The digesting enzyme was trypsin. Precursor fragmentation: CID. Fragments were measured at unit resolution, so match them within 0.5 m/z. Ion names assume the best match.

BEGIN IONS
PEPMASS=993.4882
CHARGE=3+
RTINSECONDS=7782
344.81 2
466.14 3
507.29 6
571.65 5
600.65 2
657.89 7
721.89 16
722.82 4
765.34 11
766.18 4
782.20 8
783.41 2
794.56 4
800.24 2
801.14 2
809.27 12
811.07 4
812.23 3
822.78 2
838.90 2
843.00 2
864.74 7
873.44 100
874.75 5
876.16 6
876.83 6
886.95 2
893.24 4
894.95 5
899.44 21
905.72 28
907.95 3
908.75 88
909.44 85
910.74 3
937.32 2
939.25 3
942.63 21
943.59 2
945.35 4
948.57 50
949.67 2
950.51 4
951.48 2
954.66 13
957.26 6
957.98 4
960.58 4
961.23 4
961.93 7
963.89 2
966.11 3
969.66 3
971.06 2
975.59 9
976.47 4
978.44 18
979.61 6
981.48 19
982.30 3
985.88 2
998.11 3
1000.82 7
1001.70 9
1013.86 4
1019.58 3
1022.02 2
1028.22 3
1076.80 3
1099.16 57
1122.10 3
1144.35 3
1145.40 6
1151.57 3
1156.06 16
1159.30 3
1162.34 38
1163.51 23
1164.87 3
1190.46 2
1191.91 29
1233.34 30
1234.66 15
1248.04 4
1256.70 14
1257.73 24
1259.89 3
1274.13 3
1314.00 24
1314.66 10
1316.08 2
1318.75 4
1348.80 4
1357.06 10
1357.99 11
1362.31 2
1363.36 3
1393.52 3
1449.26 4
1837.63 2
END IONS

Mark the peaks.
466.14 y4+; 721.89 b9++; 765.34 b10++ or y7-NH3+; 782.20 y7+; 809.27 b11++; 873.44 b12++; 908.75 b13++; 942.63 b4+; 943.59 b4+ 13C; 948.57 b14-H2O++; 978.44 y9+; 979.61 y9+ 13C; 1099.16 b17++; 1156.06 b18++; 1162.34 y11+; 1163.51 y11+ 13C; 1191.91 b19++; 1233.34 y12+; 1314.00 b21++; 1357.99 b22++

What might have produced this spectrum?
(tmt)-EK(tmt)EPAEGNESSEAPSPVNAMNSFV, confident

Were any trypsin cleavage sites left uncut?
The chain stayed uncut after K2, which makes 1.

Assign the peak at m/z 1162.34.
It is y11+ at m/z 1162.34: the last 11 residues (PSPVNAMNSFV), charge 1+.